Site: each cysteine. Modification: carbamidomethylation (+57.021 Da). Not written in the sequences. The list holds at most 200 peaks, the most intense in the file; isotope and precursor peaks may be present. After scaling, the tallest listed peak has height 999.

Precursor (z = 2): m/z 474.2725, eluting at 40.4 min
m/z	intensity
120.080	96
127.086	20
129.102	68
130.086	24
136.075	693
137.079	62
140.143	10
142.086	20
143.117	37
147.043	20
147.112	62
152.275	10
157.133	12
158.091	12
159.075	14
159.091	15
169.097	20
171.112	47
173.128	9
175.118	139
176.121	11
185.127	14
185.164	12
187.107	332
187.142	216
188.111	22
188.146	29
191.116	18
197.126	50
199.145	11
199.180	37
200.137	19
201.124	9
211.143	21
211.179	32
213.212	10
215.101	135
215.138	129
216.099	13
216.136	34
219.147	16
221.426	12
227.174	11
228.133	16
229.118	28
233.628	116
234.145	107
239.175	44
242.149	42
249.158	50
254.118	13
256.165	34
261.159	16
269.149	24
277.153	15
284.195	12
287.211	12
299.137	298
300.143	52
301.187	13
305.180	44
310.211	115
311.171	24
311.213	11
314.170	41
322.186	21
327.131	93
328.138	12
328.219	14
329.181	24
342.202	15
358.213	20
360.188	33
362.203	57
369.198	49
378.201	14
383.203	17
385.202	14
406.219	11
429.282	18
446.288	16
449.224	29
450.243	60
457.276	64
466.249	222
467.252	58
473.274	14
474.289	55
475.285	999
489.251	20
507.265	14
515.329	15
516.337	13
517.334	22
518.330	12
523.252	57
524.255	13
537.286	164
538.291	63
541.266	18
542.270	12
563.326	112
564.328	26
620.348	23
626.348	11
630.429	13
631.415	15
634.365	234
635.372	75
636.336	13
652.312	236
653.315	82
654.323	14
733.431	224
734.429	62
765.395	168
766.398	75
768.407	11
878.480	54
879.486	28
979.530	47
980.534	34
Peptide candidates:
  DVVALQFR (90%)
Elemental formula: C43H70N12O12; Precursor mass error: +7.2 ppm; Bonds covered: 6 of 7
Peak labels:
imm(F) 120.080
y1-NH3 158.091
y1 175.118
y1 isotope 176.121
a2 187.107
a2 isotope 188.111
b2 215.101
internal-VAL 284.195
b3 314.170
y2 322.186
b4 385.202
y3 450.243
y4 563.326
y4 isotope 564.328
b6 626.348
y5 634.365
y5 isotope 635.372
y6 733.431
y6 isotope 734.429

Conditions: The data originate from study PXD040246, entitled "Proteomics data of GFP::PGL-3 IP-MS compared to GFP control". organism=Caenorhabditis elegans. Sample details: material: embryos; treatment: heat stress (26 °C); extract: GFP-Trap immunoprecipitation. The protease here was trypsin. Instrument: Orbitrap Exploris 480; fragmentation: HCD.